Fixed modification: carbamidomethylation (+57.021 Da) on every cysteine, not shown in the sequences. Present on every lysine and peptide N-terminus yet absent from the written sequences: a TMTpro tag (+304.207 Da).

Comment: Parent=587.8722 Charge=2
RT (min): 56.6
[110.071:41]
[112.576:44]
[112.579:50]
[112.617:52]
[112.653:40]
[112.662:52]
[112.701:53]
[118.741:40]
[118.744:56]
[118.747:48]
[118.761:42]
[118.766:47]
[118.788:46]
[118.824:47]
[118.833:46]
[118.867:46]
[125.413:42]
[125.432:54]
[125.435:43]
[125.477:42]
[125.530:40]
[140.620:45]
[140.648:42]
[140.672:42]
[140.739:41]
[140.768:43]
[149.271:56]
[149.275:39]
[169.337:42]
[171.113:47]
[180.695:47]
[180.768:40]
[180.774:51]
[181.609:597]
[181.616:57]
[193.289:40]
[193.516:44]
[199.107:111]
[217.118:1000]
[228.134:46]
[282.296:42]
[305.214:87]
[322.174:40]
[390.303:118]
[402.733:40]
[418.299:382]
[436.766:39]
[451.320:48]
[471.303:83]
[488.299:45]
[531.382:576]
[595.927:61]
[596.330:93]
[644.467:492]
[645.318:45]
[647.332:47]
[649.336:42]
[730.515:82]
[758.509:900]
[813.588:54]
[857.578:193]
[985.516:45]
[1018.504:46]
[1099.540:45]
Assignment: LLLNVTPT
Conf.: 95%
Close rivals: -
Mods: only the fixed ones | Elemental formula: C48[13C]7H96N10[15N]2O15 | Matched intensity: 57% | Cleavages seen: 6 of 7 | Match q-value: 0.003 | Protein: SCY1-like protein 2 (SCYL2, Q6P3W7) | Residues: 306-313 | Species: Homo sapiens | Measured neutral mass: 1173.730 Da | Termini: one end was not made by the enzyme
Peak annotations: 199.107 -> y2-H2O, 217.118 -> y2, 228.134 -> internal LN, 305.214 -> whole tag, 390.303 -> a1, 418.299 -> b1, 531.382 -> b2, 644.467 -> b3, 730.515 -> a4, 758.509 -> b4, 857.578 -> b5

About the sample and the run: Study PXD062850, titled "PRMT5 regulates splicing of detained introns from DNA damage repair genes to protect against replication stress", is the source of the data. Sample species: Homo sapiens. Sample conditions: material: Merkel cell carcinoma cells. The peptides come from proteins digested with trypsin. The peptide ions were fragmented by HCD; the mass spectrometer was Orbitrap Eclipse.